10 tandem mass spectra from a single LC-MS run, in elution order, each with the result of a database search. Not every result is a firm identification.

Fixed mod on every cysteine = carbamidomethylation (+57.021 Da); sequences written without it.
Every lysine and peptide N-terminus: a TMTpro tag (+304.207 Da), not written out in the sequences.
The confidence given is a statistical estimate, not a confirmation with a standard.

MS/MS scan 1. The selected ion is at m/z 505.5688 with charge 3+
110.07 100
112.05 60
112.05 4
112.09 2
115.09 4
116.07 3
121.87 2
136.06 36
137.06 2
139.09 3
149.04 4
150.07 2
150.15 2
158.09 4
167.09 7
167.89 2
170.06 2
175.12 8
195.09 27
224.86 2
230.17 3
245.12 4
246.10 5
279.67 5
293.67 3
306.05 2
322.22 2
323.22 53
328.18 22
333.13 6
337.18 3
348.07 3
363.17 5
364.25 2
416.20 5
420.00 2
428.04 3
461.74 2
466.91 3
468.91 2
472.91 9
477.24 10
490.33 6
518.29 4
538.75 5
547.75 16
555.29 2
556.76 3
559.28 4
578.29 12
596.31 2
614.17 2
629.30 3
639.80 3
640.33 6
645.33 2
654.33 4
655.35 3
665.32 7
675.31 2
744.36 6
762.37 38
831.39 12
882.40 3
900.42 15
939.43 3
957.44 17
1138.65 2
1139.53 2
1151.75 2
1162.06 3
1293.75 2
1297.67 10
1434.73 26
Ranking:
1) HGSS[Phospho]PSTGASSR (prob. 0.99)
Peak identities: 110.07 is imm. H, 112.09 is imm. R-NH3, 158.09 is y1-NH3, 175.12 is y1, 245.12 is y2-NH3, 293.67 is b3 2+, 328.18 is b4-H3PO4 2+, 416.20 is y9-H3PO4 2+, 472.91 is precursor-H3PO4 3+, 477.24 is y5, 578.29 is y6, 655.35 is b4-H3PO4, 665.32 is y7, 744.36 is y8-H2O, 762.37 is y8, 831.39 is y9-H3PO4

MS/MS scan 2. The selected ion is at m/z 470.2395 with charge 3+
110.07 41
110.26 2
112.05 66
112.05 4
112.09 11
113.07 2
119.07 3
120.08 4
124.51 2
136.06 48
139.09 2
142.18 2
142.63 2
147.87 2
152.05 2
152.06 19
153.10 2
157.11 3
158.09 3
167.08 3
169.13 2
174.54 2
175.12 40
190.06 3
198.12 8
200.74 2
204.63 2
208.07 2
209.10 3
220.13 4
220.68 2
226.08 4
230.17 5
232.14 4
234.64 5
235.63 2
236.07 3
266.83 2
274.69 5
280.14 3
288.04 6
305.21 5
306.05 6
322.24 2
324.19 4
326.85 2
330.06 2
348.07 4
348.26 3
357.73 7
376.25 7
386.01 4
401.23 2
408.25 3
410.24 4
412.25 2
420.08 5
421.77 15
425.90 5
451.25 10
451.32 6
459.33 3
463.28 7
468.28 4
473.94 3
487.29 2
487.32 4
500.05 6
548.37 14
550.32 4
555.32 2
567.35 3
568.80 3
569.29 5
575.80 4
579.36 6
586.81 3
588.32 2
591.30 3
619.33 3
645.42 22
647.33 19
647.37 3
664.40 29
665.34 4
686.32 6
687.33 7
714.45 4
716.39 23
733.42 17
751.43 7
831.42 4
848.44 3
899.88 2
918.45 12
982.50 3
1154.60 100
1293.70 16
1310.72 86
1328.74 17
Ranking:
1) ASDS[Phospho]PVHRR (prob. 0.95)
Peak identities: 110.07 is imm. H, 112.09 is imm. R-NH3, 157.11 is y1-H2O, 158.09 is y1-NH3, 175.12 is y1, 234.64 is y3 2+, 305.21 is cleaved tag, 324.19 is y5-NH3 2+, 348.26 is a1, 376.25 is b1, 451.25 is y3-NH3, 463.28 is b2, 468.28 is y3, 550.32 is a3, 567.35 is y4, 647.33 is b4-H3PO4, 647.37 is y5-NH3, 664.40 is y5, 733.42 is y6-H3PO4, 848.44 is y7-H3PO4

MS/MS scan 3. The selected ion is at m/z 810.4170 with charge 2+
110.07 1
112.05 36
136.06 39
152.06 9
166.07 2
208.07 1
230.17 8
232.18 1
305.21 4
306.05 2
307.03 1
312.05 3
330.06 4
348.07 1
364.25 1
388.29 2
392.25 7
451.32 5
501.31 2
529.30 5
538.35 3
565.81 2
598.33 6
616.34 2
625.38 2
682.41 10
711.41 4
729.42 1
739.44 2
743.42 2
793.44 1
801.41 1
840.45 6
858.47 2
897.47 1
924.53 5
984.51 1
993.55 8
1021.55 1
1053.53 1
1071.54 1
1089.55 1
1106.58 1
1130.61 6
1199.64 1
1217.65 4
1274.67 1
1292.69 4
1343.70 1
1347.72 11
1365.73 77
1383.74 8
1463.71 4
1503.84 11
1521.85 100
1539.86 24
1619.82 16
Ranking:
1) SHS[Phospho]LEGSSK (prob. 0.99)
Peak identities: 110.07 is imm. H, 305.21 is cleaved tag, 364.25 is a1, 392.25 is b1, 451.32 is y1, 501.31 is a2, 529.30 is b2, 538.35 is y2, 565.81 is y8-H3PO4 2+, 598.33 is b3-H3PO4, 625.38 is y3, 682.41 is y4, 711.41 is b4-H3PO4, 793.44 is y5-H2O, 801.41 is precursor-H2O 2+, 840.45 is b5-H3PO4, 897.47 is b6-H3PO4, 924.53 is y6, 984.51 is b7-H3PO4, 993.55 is y7-H3PO4, 1071.54 is b8-H3PO4, 1130.61 is y8-H3PO4, 1619.82 is precursor

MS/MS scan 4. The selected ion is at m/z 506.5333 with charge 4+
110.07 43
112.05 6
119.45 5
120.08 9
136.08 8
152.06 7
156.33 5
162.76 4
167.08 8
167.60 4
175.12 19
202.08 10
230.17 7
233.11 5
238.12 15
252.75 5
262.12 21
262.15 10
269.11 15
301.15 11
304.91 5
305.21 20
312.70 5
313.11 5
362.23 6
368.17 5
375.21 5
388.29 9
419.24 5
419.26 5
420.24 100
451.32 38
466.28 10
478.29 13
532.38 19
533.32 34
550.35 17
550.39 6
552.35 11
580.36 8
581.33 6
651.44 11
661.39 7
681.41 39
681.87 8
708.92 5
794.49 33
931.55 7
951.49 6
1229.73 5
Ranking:
1) DLQSNVMHLTEK (prob. 0.99)
Peak identities: 110.07 is imm. H, 202.08 is int SN, 269.11 is int MH, 301.15 is int SNV, 305.21 is cleaved tag, 368.17 is int VMH, 420.24 is b1, 451.32 is y1, 466.28 is y5 2+, 533.32 is b2, 580.36 is y2, 581.33 is y7 2+, 661.39 is b3, 681.41 is y3, 681.87 is y9 2+, 794.49 is y4, 931.55 is y5

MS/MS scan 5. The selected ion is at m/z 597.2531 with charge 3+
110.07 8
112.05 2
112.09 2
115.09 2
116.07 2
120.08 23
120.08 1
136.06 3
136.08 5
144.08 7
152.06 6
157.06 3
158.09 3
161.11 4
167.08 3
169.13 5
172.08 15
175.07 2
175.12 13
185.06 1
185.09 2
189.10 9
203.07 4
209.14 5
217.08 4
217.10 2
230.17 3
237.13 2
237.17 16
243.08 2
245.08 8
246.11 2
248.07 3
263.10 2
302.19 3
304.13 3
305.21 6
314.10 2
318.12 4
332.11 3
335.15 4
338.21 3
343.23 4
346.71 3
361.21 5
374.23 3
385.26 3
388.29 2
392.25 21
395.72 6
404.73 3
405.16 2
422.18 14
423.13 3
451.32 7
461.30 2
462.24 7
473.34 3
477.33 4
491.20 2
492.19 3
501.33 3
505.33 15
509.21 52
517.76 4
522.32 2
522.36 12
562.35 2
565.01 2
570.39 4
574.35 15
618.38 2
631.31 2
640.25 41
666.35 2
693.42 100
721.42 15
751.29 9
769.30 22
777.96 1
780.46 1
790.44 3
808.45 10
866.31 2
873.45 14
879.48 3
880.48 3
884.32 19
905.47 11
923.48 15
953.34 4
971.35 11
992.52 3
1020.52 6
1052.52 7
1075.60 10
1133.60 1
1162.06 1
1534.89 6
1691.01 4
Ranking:
1) SLS[Phospho]FSDEMSSCR (prob. 0.99)
Peak identities: 112.09 is imm. R-NH3, 120.08 is imm. F, 157.06 is int SS-H2O, 158.09 is y1-NH3, 175.07 is int SS, 175.12 is y1, 185.06 is int SD-H2O, 203.07 is int SD, 217.08 is int DE-CO, 245.08 is int DE, 246.11 is y4-H2O 2+, 248.07 is int SC, 305.21 is cleaved tag, 314.10 is int SDE-H2O, 318.12 is y2-NH3, 332.11 is int SDE, 335.15 is y2, 392.25 is b1, 405.16 is y3-NH3, 422.18 is y3, 477.33 is a2, 491.20 is y4-H2O, 492.19 is y4-NH3, 505.33 is b2, 509.21 is y4, 574.35 is b3-H3PO4, 640.25 is y5, 721.42 is b4-H3PO4, 751.29 is y6-H2O, 769.30 is y6, 808.45 is b5-H3PO4, 866.31 is y7-H2O, 884.32 is y7, 923.48 is b6-H3PO4, 953.34 is y8-H2O, 971.35 is y8, 1052.52 is b7-H3PO4

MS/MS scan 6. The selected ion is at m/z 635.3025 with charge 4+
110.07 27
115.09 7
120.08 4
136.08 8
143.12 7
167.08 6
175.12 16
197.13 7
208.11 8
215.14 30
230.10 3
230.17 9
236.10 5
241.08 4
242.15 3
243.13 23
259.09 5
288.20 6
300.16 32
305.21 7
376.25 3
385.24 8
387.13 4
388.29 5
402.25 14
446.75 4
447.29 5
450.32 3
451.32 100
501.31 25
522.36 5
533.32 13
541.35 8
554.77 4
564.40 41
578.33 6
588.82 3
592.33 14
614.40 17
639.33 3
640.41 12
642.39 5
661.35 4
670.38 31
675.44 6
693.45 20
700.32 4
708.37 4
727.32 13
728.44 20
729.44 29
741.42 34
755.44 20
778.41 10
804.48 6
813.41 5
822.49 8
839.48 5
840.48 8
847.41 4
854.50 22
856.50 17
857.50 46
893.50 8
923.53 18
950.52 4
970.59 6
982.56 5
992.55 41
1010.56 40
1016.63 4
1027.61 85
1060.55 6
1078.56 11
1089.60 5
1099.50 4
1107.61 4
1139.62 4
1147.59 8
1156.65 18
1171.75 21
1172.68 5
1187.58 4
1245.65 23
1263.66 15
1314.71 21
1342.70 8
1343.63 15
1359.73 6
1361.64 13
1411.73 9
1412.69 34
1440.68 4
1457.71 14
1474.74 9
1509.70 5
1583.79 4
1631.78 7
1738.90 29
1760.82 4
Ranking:
1) LDHALSS[Phospho]PSS[Phospho]PCEEIK (prob. 0.50)
2) LDHALS[Phospho]SPSS[Phospho]PCEEIK (prob. 0.25)
3) LDHALSS[Phospho]PS[Phospho]SPCEEIK (prob. 0.15)
4) LDHALS[Phospho]SPS[Phospho]SPCEEIK (prob. 0.05)
Too few site-determining ions to place the modification firmly.
Peak identities under the best match: 110.07 is imm. H, 305.21 is cleaved tag, 387.13 is int PCE, 451.32 is y1, 533.32 is b2, 554.77 is b7 2+, 564.40 is y2, 642.39 is a3, 670.38 is b3, 675.44 is y3-H2O, 693.45 is y3, 741.42 is b4, 804.48 is y4-H2O, 822.49 is y4, 854.50 is b5, 923.53 is b6-H2O, 1010.56 is b7-H3PO4, 1107.61 is b8-H3PO4, 1187.58 is b8-H2O, 1361.64 is b10-H3PO4

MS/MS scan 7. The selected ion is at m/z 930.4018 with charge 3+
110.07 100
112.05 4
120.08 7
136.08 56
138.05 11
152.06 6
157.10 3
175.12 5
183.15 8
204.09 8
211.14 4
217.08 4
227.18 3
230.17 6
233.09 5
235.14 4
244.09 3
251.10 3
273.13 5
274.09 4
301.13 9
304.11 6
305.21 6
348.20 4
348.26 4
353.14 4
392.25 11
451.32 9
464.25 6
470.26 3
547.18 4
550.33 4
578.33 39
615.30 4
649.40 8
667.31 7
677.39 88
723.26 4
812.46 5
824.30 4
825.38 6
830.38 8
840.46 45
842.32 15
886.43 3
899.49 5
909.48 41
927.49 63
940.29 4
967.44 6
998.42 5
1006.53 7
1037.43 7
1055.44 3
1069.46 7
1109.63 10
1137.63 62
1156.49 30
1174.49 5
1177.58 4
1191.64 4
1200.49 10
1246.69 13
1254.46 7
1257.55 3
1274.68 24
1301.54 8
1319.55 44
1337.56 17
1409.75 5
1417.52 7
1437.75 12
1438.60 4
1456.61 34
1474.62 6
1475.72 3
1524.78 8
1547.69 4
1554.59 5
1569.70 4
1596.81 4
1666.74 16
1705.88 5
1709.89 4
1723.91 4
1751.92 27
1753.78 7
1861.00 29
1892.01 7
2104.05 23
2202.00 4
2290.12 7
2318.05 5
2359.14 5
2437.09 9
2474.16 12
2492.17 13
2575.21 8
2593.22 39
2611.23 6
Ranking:
1) SWVYSPLHYSARPAS[Phospho]DGES[Phospho]DT (prob. 0.95)
Peak identities: 110.07 is imm. H, 136.08 is imm. Y, 183.15 is int PL-CO, 211.14 is int PL, 217.08 is y2-H2O, 233.09 is int YS-H2O, 251.10 is int YS, 273.13 is int HY-CO, 301.13 is int HY, 304.11 is y3-H3PO4, 305.21 is cleaved tag, 348.20 is int PLH, 392.25 is b1, 550.33 is a2, 578.33 is b2, 649.40 is a3, 677.39 is b3, 812.46 is a4, 840.46 is b4, 899.49 is a5, 909.48 is b5-H2O, 927.49 is b5, 940.29 is y9-H3PO4, 1006.53 is b6-H2O, 1109.63 is a7, 1137.63 is b7, 1246.69 is a8, 1254.46 is y12-H3PO4, 1274.68 is b8, 1409.75 is a9, 1417.52 is y13-H3PO4, 1437.75 is b9, 1524.78 is b10, 1554.59 is y14-H3PO4, 1723.91 is a12, 1751.92 is b12, 2104.05 is b16-H3PO4, 2290.12 is b18-H3PO4

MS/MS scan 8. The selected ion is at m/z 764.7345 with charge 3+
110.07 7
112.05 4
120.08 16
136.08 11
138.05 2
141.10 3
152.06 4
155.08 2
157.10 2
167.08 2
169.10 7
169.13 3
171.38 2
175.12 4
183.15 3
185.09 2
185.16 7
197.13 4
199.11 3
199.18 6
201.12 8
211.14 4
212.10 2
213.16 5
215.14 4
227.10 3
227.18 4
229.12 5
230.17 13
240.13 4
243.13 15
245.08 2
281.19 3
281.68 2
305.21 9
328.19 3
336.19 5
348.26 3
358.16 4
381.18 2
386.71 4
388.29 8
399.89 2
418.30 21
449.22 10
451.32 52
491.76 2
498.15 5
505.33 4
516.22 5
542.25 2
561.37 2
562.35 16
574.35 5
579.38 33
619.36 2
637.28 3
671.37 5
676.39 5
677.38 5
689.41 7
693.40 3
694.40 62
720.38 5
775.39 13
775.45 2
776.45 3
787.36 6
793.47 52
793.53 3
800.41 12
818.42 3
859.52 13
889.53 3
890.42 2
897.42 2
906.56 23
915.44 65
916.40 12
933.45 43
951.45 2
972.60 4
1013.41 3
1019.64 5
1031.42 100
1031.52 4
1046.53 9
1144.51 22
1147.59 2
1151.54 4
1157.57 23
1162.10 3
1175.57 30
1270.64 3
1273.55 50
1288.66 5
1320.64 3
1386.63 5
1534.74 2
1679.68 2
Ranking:
1) LSS[Phospho]DEDLEIIVDQK (prob. 0.95)
Peak identities: 185.16 is int IV-CO, 199.18 is int II-CO, 201.12 is int DL-CO, 213.16 is int IV, 215.14 is int LE-CO, 227.18 is int II, 229.12 is int DL, 243.13 is int LE, 245.08 is int DE, 281.68 is y2-NH3 2+, 305.21 is cleaved tag, 328.19 is int IVD, 358.16 is int EDL, 418.30 is b1, 451.32 is y1, 505.33 is b2, 561.37 is y2-H2O, 562.35 is y2-NH3, 574.35 is b3-H3PO4, 579.38 is y2, 676.39 is y3-H2O, 677.38 is y3-NH3, 694.40 is y3, 776.45 is y4-NH3, 787.36 is b4, 793.47 is y4, 818.42 is b5-H3PO4, 889.53 is y5-NH3, 906.56 is y5, 916.40 is b5, 933.45 is b6-H3PO4, 1013.41 is b6-H2O, 1019.64 is y6, 1031.42 is b6, 1046.53 is b7-H3PO4, 1144.51 is b7, 1175.57 is b8-H3PO4, 1273.55 is b8, 1288.66 is b9-H3PO4, 1386.63 is b9

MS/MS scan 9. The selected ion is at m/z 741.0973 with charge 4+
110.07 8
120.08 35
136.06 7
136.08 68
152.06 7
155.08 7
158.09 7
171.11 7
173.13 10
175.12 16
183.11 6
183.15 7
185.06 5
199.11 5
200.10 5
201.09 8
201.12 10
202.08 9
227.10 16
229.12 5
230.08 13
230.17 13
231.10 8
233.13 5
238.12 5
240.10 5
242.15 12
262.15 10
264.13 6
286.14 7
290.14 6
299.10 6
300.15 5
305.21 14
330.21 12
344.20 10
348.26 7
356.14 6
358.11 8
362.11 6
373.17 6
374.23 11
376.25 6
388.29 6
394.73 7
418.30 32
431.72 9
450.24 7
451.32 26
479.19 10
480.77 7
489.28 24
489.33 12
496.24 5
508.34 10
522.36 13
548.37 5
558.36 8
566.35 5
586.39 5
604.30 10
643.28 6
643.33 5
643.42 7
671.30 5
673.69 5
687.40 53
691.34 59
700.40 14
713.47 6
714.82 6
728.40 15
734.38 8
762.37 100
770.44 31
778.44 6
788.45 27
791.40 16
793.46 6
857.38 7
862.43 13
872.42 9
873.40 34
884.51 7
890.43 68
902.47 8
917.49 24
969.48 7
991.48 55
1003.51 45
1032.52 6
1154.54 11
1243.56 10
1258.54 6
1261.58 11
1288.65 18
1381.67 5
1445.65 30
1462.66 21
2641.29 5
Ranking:
1) LAS[Phospho]ETEDNDNSLGDILQASDNLSR (prob. 0.98)
Peak identities: 158.09 is y1-NH3, 171.11 is int LG, 173.13 is int SL-CO, 175.12 is y1, 183.11 is int SL-H2O, 200.10 is int QA, 201.12 is int SL, 202.08 is int NS, 229.12 is int DI, 230.08 is int DN, 231.10 is int ET, 242.15 is int LQ, 262.15 is y2, 286.14 is int LGD, 305.21 is cleaved tag, 373.17 is int SLGD, 418.30 is b1, 489.28 is y4, 489.33 is b2, 558.36 is b3-H3PO4, 604.30 is y5, 687.40 is b4-H3PO4, 691.34 is y6, 762.37 is y7, 788.45 is b5-H3PO4, 872.42 is y8-H2O, 873.40 is y8-NH3, 890.43 is y8, 917.49 is b6-H3PO4, 1003.51 is y9, 1032.52 is b7-H3PO4, 1261.58 is b9-H3PO4, 1288.65 is y12, 1462.66 is b11-H3PO4

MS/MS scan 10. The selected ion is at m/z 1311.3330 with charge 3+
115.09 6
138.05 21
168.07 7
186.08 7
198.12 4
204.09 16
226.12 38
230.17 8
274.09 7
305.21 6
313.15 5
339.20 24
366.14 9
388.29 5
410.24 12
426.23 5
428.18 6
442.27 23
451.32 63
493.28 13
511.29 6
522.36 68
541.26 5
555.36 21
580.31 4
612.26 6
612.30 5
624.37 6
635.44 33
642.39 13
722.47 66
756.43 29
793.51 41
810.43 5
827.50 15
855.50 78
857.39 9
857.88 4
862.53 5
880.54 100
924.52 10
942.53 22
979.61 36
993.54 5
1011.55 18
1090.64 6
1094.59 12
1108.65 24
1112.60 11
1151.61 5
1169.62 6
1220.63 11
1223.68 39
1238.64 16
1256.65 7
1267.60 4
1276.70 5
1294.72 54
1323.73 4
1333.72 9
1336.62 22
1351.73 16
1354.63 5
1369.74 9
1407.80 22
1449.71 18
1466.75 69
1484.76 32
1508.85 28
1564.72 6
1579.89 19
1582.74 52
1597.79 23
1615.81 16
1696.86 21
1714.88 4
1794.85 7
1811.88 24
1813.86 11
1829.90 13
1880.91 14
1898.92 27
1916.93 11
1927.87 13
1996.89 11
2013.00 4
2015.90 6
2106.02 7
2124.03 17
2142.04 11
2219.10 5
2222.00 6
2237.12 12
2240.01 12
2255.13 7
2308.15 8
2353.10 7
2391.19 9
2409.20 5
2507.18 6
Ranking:
1) HLSNVSS[Phospho]TGSIDMVDSPQLATLADEVSASLAK (prob. 0.65)
2) HLSNVSST[Phospho]GSIDMVDSPQLATLADEVSASLAK (prob. 0.25)
Too few site-determining ions to place the modification firmly.
Peak identities under the best match: 198.12 is int PQ-CO, 226.12 is int PQ, 305.21 is cleaved tag, 313.15 is int SPQ, 339.20 is int PQL, 410.24 is int PQLA, 426.23 is int SPQL, 428.18 is int DSPQ, 442.27 is b1, 451.32 is y1, 511.29 is int PQLAT, 522.36 is y2, 555.36 is b2, 624.37 is b3-H2O, 635.44 is y3, 642.39 is b3, 722.47 is y4, 756.43 is b4, 793.51 is y5, 827.50 is a5, 855.50 is b5, 857.39 is b13 2+, 862.53 is y6-H2O, 880.54 is y6, 924.52 is b6-H2O, 942.53 is b6, 979.61 is y7, 1011.55 is b7-H3PO4, 1090.64 is y8-H2O, 1108.65 is y8, 1112.60 is b8-H3PO4, 1169.62 is b9-H3PO4, 1223.68 is y9, 1256.65 is b10-H3PO4, 1267.60 is b9, 1276.70 is y10-H2O, 1294.72 is y10, 1336.62 is b10-H2O, 1354.63 is b10, 1369.74 is b11-H3PO4, 1407.80 is y11, 1449.71 is b11-H2O, 1484.76 is b12-H3PO4, 1508.85 is y12, 1564.72 is b12-H2O, 1579.89 is y13, 1582.74 is b12, 1615.81 is b13-H3PO4, 1696.86 is y31-H3PO4 2+, 1714.88 is b14-H3PO4, 1794.85 is b14-H2O, 1829.90 is b15-H3PO4, 1916.93 is b16-H3PO4, 1927.87 is b15, 1996.89 is b16-H2O, 2142.04 is b18-H3PO4, 2222.00 is b18-H2O, 2240.01 is b18, 2255.13 is b19-H3PO4, 2353.10 is b19, 2507.18 is b21-H2O

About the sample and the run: In terms of species, the sample is from Rattus norvegicus. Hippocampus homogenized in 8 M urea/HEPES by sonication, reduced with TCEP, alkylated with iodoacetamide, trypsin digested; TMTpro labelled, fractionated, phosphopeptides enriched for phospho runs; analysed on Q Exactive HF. Conditions of this sample: material: hippocampus; time: young adult (8 weeks old at start); extract: phosphopeptide enrichment; tmt mix: ethanol gavage and water gavage rats; fraction: 10. Digestion was done with trypsin. Instrument used: Q Exactive HF.